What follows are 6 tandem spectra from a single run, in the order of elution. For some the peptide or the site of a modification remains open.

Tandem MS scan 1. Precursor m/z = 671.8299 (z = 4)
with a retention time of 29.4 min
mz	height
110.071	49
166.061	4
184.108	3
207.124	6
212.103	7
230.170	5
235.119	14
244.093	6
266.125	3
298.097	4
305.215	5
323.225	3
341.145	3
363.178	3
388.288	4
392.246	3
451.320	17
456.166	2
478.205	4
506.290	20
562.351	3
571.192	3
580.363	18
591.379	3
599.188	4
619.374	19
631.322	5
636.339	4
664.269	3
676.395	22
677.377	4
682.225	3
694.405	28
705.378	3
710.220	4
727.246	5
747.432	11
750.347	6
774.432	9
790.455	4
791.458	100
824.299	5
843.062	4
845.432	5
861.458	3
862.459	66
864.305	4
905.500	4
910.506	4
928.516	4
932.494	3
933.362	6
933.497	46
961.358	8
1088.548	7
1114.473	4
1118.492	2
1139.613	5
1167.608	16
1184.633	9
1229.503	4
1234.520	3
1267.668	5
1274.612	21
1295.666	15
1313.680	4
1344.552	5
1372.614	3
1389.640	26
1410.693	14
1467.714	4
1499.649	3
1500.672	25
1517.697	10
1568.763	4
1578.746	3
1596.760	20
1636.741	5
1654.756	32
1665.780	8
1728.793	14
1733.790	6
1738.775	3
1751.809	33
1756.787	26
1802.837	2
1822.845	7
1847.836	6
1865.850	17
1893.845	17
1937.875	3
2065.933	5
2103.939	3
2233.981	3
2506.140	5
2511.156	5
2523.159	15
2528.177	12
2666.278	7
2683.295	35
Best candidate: [TMTpro]-SNLGADAPHQN[Deamidated]GEC[Carbamidomethyl]HPNEK[TMTpro], probability 99%
Annotated peaks: 110.071 immonium H, 184.108 int(PN-CO), 207.124 int(PH-CO), 212.103 int(PN), 235.119 int(PH), 244.093 int(QN[Deamidated]), 266.125 int(HQ), 298.097 int(C[Carbamidomethyl]H), 305.215 intact tag, 341.145 int(PNE), 363.178 int(PHQ), 392.246 b1, 451.320 y1, 478.205 int(PHQN[Deamidated]), 506.290 b2, 562.351 y2-H2O, 580.363 y2, 591.379 a3, 619.374 b3, 664.269 int(PHQN[Deamidated]GE), 676.395 b4, 677.377 y3-NH3, 694.405 y3, 747.432 b5, 750.347 y10-H2O²⁺, 774.432 y4-NH3, 791.458 y4, 845.432 b6-NH3, 862.459 b6, 905.500 a7, 910.506 y5-H2O, 928.516 y5, 933.497 b7, 1088.548 y6, 1139.613 a9, 1167.608 b9, 1267.668 a10, 1274.612 y8, 1295.666 b10, 1372.614 y9-NH3, 1389.640 y9, 1410.693 b11, 1467.714 b12, 1500.672 y10-NH3, 1517.697 y10, 1568.763 a13, 1578.746 b13-H2O, 1596.760 b13, 1636.741 y11-H2O, 1654.756 y11, 1728.793 a14, 1733.790 y12-H2O, 1738.775 b14-H2O, 1751.809 y12, 1756.787 b14, 1822.845 y13, 1865.850 a15, 1893.845 b15, 1937.875 y14, 2065.933 y16, 2233.981 b18

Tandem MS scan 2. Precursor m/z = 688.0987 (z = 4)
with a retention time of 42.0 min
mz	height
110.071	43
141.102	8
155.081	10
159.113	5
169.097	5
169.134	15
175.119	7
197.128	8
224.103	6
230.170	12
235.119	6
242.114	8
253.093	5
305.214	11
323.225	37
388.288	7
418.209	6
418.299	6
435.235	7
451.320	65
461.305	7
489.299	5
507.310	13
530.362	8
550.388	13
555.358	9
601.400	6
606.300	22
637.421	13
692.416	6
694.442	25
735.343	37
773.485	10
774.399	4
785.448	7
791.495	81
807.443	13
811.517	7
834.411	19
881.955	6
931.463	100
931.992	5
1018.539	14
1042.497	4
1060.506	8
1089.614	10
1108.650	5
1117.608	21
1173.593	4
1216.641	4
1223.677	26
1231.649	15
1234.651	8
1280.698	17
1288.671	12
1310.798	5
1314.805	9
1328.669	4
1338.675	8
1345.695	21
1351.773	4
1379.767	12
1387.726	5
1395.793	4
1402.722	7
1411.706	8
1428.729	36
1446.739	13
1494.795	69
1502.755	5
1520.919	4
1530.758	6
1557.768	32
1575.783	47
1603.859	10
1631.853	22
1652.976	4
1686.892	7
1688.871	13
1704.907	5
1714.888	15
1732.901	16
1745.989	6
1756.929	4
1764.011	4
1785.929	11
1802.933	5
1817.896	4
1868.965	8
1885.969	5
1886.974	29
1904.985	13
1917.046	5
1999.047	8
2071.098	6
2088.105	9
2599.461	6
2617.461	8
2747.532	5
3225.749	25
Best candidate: [TMTpro]-LHHDPNVNGGTELEPVEGNPYR with an M+1 precursor, probability 99%
Annotated peaks: 110.071 immonium H, 175.119 y1, 305.214 intact tag, 418.209 y3-NH3, 418.299 b1, 435.235 y3, 555.358 b2, 606.300 y5, 692.416 b3, 735.343 y6, 807.443 b4, 834.411 y7, 931.463 y8, 1018.539 b6, 1042.497 y9-H2O, 1060.506 y9, 1089.614 a7, 1117.608 b7, 1173.593 y10, 1231.649 b8, 1288.671 b9, 1328.669 b10-NH3, 1345.695 b10, 1428.729 b11-H2O, 1446.739 b11, 1557.768 b12-H2O, 1575.783 b12, 1688.871 b13, 1817.896 b14

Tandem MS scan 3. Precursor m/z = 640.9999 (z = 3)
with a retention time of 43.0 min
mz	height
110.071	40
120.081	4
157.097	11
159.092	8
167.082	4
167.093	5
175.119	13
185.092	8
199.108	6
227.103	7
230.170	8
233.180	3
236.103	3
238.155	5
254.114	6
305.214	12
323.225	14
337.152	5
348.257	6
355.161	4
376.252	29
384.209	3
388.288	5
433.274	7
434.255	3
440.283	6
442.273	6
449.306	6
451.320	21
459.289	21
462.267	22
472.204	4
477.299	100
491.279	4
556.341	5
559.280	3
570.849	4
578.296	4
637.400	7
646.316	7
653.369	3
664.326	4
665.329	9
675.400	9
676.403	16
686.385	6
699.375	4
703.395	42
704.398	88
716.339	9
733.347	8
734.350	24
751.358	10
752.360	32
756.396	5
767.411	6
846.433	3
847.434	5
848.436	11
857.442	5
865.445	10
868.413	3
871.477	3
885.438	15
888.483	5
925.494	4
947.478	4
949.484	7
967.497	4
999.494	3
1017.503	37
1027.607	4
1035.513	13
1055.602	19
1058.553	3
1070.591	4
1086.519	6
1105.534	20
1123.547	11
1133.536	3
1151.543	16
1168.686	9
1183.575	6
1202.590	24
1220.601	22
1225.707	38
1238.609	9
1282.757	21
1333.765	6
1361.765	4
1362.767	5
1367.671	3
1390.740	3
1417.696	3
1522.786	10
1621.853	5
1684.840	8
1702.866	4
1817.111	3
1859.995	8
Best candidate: none found

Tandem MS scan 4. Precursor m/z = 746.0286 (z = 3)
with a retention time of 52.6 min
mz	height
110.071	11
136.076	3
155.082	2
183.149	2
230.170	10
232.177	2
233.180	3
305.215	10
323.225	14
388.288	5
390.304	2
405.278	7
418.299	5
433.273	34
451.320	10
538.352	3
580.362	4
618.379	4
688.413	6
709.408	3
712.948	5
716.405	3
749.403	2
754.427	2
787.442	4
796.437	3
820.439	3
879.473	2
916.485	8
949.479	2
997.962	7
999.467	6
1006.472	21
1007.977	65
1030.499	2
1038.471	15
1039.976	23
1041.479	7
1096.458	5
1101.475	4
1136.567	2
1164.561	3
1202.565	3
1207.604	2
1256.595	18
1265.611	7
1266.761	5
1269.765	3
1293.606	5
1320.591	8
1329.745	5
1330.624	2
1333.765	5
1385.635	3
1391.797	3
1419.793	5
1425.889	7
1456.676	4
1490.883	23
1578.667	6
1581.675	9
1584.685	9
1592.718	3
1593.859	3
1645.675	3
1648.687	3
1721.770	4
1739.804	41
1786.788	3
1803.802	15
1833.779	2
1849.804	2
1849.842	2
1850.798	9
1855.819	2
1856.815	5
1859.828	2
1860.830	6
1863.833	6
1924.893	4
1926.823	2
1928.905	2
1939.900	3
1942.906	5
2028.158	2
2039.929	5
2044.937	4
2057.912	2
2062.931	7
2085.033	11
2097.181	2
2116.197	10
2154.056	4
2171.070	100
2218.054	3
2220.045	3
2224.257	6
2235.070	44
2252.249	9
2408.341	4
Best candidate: [TMTpro]-QPWAEPEEM[Oxidation]SEEK[TMTpro] plus a sodium ion in place of a proton (+21.982 Da), site not determined, probability 40%
Annotated peaks: 305.215 intact tag, 405.278 a1, 433.273 b1, 451.320 y1, 580.362 y2, 688.413 a3, 709.408 y3, 716.405 b3, 787.442 b4, 796.437 y4, 879.473 y5-CH4SO, 916.485 b5, 1136.567 a7, 1164.561 b7, 1256.595 y8-CH4SO, 1265.611 a8, 1293.606 b8, 1320.591 y8, 1385.635 y9-CH4SO, 1456.676 y10-CH4SO, 1592.718 b11-CH4SO, 1721.770 b12-CH4SO, 1739.804 y12-CH4SO, 1786.788 y12-NH3, 1803.802 y12

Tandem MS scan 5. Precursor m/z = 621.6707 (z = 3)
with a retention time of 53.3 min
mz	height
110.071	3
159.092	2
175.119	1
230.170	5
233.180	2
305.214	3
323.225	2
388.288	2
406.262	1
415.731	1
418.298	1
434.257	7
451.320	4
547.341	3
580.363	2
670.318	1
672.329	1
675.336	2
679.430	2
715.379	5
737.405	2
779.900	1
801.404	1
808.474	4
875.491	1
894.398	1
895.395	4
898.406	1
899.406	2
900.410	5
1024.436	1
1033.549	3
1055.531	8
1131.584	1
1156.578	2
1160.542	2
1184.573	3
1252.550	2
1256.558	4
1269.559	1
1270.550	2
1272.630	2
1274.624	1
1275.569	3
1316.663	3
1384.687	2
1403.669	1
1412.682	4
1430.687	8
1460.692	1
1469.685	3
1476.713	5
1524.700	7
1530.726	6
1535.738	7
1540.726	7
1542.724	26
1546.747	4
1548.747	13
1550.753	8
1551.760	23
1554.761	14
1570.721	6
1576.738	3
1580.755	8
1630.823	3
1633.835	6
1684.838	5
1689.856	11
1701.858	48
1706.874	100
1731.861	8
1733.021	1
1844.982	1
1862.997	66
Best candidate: [TMTpro]-EIGQSVDEVEK[TMTpro], carrying a sodium ion in place of a proton (+21.982 Da) at an undetermined site, probability 40%
Annotated peaks: 305.214 intact tag, 406.262 a1, 415.731 y4²⁺, 434.257 b1, 451.320 y1, 547.341 b2, 580.363 y2, 679.430 y3, 715.379 y10²⁺, 1033.549 b7, 1131.584 y7, 1156.578 a8, 1184.573 b8, 1316.663 y9, 1384.687 a10, 1412.682 b10, 1862.997 precursor

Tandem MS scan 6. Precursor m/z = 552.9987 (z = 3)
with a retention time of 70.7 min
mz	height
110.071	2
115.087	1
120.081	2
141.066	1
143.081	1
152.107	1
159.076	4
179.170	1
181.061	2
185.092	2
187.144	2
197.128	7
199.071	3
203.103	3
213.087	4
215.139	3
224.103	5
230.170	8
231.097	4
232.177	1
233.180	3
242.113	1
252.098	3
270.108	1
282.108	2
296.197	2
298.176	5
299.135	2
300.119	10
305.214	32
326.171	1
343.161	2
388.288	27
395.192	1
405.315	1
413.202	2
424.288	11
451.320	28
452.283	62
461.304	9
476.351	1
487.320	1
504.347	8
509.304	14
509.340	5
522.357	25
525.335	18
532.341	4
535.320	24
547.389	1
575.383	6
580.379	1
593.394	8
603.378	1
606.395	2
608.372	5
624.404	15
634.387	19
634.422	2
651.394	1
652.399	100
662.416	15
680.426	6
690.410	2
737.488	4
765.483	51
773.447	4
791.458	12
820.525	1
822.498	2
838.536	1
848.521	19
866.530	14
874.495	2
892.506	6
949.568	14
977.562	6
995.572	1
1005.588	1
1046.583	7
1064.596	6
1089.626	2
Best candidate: [TMTpro]-FTVLTES[Dehydrated]AAK[TMTpro], probability 75%; [TMTpro]-FTVLTE[Dehydrated]SAAK[TMTpro], probability 15%
These differ only in where the modification sits.
Annotated peaks for the first candidate: 115.087 int(AA-CO), 120.081 immonium F, 141.066 int(S[Dehydrated]A), 143.081 int(AA), 181.061 int(ES[Dehydrated]-H2O), 187.144 int(LT-CO), 197.128 int(LT-H2O), 199.071 int(ES[Dehydrated]), 203.103 int(TE-CO), 213.087 int(TE-H2O), 215.139 int(LT), 231.097 int(TE), 252.098 int(ES[Dehydrated]A-H2O), 270.108 int(ES[Dehydrated]A), 282.108 int(TES[Dehydrated]-H2O), 300.119 int(TES[Dehydrated]), 305.214 intact tag, 413.202 int(LTES[Dehydrated]), 424.288 a1, 451.320 y1, 452.283 b1, 504.347 y2-H2O, 522.357 y2, 525.335 a2, 535.320 b2-H2O, 575.383 y3-H2O, 593.394 y3, 624.404 a3, 634.387 b3-H2O, 652.399 b3, 662.416 y4, 737.488 a4, 765.483 b4, 773.447 y5-H2O, 791.458 y5, 838.536 a5, 848.521 b5-H2O, 866.530 b5, 874.495 y6-H2O, 892.506 y6, 977.562 b6-H2O, 995.572 b6, 1005.588 y7, 1046.583 b7-H2O, 1064.596 b7

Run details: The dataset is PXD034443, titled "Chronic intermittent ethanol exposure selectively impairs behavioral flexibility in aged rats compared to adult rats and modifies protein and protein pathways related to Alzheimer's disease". Sample organism: Rattus norvegicus. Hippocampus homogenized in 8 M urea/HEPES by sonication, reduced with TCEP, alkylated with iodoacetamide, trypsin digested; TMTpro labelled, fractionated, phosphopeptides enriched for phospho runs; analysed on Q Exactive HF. Experimental condition: material: hippocampus; time: young adult (8 weeks old at start); tmt mix: ethanol gavage and water gavage rats; fraction: 13. The sample was digested using trypsin. Tandem mass spectra were obtained on Q Exactive HF.